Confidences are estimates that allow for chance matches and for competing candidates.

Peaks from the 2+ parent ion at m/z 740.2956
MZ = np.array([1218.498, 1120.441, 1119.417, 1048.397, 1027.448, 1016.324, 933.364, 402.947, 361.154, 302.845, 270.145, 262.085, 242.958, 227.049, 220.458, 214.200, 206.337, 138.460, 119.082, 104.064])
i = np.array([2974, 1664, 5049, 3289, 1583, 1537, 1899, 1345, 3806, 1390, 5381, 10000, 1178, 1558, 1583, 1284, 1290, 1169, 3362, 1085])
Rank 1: C(+57.02)TC(+57.02)DEAPDLENR
Estimated probability: 0.60
Assigned peaks:
b(2) 262.085
y(10) 1218.498

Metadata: The sample is from Mus musculus. Sample conditions: strain: E14 mouse embryonic stem cells; material: cell lysate; genotype: stable expression of human PADI4; extract: cyclic peptide pull-down. Digestion was done with trypsin. Fragment spectra were generated by HCD and measured on Q Exactive.